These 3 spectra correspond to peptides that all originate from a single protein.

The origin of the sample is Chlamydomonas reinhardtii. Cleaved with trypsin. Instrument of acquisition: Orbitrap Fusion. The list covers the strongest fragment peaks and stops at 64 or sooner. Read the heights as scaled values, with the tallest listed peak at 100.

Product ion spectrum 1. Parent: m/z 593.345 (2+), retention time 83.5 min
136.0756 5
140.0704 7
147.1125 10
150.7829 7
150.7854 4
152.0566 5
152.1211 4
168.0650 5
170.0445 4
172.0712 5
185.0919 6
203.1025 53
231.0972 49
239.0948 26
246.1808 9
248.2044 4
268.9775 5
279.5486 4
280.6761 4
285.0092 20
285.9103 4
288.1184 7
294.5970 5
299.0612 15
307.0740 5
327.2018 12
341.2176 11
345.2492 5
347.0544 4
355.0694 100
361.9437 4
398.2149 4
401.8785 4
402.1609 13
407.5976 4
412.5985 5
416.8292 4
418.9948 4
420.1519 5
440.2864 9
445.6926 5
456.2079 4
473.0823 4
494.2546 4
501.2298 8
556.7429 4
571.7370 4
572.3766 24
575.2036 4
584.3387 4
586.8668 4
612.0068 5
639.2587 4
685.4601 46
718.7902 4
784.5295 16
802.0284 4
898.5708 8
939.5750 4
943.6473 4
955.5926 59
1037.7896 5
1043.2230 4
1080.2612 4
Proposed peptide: TEGNVINLVVK [almost certain]
Peak annotations: 955.59 = y9, 203.10 = a2, 231.10 = b2, 685.46 = y6, 572.38 = y5, 784.53 = y7, 402.16 = b4, 327.20 = NVI internal, 341.22 = INL internal, 147.11 = y1, 440.29 = VINL internal, 246.18 = y2, 501.23 = b5, 898.57 = y8, 288.12 = b3, 345.25 = y3, 172.07 = GN internal, 584.34 = prec-H2O²⁺

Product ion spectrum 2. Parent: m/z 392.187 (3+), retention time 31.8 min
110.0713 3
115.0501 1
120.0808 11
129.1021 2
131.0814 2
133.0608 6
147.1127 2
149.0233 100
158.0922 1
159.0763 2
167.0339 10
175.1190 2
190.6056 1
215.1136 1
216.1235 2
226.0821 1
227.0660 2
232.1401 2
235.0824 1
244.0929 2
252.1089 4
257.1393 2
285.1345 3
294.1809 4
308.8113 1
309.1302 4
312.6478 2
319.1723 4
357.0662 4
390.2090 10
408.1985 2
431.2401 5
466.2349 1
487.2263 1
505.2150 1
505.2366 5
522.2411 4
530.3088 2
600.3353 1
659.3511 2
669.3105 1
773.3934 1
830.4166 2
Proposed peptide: DQTGNEVHFK [almost certain]
Peak annotations: 120.08 = imm. F, 431.24 = y3, 294.18 = y2, 110.07 = imm. H, 244.09 = b2, 129.10 = y1-H2O, 530.31 = y4, 227.07 = b2-NH3, 659.35 = y5, 216.12 = y3²⁺, 830.42 = y7, 147.11 = y1, 466.23 = y8²⁺, 226.08 = b2-H2O, 773.39 = y6

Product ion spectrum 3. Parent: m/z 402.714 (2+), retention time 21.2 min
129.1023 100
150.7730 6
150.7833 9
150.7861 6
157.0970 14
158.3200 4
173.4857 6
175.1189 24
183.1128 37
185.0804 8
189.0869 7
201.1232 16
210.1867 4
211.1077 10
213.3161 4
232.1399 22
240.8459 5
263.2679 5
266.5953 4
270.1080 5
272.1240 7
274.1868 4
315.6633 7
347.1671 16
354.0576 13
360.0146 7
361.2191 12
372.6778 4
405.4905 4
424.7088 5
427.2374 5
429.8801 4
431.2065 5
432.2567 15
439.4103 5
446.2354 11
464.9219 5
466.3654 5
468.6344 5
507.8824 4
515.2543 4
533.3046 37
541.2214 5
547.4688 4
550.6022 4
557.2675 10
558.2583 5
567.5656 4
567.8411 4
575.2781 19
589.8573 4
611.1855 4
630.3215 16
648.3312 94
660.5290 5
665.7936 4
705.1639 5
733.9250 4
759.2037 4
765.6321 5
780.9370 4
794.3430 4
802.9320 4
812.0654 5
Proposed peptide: GVDTASVR [almost certain]
Peak annotations: 129.10 = a2, 648.33 = y6, 533.30 = y5, 175.12 = y1, 432.26 = y4, 157.10 = b2, 361.22 = y3, 315.66 = y6-H2O²⁺, 272.12 = b3, 274.19 = y2

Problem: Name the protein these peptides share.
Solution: Small ubiquitin-related modifier (CHLRE_16g675637v5, A8J3A8).

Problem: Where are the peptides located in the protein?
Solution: TEGNVINLVVK (10-20), DQTGNEVHFK (21-30), GVDTASVR (49-56).

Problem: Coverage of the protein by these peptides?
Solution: 31% of the protein: 29 of 94 residues.